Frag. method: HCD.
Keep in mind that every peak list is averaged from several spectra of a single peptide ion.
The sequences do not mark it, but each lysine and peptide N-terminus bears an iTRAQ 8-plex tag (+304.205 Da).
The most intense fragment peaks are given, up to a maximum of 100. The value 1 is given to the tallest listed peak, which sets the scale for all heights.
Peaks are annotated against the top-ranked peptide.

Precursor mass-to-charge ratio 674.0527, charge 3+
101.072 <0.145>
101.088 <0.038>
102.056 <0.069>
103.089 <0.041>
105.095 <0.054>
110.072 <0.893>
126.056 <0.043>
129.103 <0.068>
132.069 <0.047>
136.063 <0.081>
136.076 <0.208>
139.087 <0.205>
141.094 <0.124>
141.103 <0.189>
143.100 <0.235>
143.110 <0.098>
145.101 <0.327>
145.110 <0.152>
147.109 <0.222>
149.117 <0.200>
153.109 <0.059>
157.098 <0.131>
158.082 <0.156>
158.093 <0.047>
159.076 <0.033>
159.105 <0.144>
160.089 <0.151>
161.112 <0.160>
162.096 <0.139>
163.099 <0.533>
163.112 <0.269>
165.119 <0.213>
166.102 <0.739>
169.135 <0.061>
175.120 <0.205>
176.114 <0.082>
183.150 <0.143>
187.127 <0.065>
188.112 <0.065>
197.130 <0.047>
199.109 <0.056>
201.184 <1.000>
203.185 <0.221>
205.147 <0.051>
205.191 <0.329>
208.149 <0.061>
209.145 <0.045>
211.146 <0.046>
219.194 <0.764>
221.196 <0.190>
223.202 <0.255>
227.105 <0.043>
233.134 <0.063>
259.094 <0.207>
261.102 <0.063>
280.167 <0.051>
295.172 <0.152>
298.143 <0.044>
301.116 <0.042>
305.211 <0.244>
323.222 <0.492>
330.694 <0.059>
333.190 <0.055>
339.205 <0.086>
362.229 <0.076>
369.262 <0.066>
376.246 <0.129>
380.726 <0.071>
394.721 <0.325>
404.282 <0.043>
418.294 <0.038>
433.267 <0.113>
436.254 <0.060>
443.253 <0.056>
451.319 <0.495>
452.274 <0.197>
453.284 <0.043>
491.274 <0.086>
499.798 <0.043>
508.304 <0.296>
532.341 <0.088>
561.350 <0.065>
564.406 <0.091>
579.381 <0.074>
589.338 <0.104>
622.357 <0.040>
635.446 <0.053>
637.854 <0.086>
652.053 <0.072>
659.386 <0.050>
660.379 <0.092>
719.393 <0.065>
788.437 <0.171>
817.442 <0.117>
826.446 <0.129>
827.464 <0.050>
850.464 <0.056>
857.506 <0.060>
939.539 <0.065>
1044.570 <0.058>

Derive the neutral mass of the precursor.
(m/z − 1.00728) × 3 = 2019.136 Da.

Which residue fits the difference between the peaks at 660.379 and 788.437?
Measured gap 128.058 versus residue mass 128.059: a match to glutamine (Q).

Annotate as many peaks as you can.
101.072: Imm-Q; 110.072: Imm-H; 295.172: b_2++; 305.211: whole tag; 330.694: b_3++; 394.721: b_4++; 443.253: b_5++; 451.319: y_1+; 452.274: b_1+; 453.284: b_1+ iso1; 491.274: b_6-NH3++; 499.798: b_6++; 561.350: a_2+; 564.406: y_2+; 589.338: b_2+; 635.446: y_3+; 660.379: b_3+; 788.437: b_4+

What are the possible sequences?
FHAQPLSANDALK
Estimated confidence: 0.99

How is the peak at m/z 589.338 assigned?
The ion b_2+ gives the peak at m/z 589.338; it corresponds to the first 2 residues (FH), charge 1+.

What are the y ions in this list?
y1, y2 and y3.

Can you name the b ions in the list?
b1, b2, b3, b4, b5 and b6.